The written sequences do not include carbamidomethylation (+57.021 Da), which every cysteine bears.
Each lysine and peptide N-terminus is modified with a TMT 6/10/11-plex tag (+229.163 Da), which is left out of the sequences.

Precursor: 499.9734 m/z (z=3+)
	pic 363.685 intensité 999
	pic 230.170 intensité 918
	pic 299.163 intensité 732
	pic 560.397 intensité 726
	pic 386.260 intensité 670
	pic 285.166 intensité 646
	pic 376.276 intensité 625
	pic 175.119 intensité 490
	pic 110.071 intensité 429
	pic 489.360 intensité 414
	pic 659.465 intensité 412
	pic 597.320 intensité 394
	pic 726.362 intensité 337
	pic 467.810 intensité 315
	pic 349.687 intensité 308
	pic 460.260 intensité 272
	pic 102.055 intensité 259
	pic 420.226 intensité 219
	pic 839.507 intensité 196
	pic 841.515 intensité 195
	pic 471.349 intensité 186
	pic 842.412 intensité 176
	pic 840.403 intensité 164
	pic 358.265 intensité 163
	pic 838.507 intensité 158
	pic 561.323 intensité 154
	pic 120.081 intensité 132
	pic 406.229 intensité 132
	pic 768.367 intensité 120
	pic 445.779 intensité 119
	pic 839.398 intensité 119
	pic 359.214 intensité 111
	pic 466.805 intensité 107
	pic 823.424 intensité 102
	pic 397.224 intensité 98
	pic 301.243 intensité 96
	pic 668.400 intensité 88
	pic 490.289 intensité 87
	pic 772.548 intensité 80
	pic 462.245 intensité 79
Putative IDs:
1) ETHEIVALK (possible)
2) ETHEIVAIK (possible)
I/L variants: identical fragment masses.
Precursor neutral mass: 1496.898 Da
Annotated peaks (top candidate):
376.276: y_1
489.360: y_2
560.397: y_3
659.465: y_4
772.548: y_5
359.214: b_1
460.260: b_2
597.320: b_3
299.163: b_3++
726.362: b_4
363.685: b_4++
420.226: b_5++
358.265: y_1-H2O
471.349: y_2-H2O
102.055: immonium E
110.071: immonium H
230.170: intact tag

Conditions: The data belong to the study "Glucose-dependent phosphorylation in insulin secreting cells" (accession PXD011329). Species: Rattus norvegicus. Recorded for this sample: strain: INS-1E; material: cell lysate; medium: Krebs-Ringer bicarbonate HEPES buffer; multiplexed conditions: high glucose 16.7 mM and low glucose 2.5 mM at 5, 30 and 60 min. Proteins were subjected to digestion with trypsin. Instrument: LTQ Orbitrap Elite.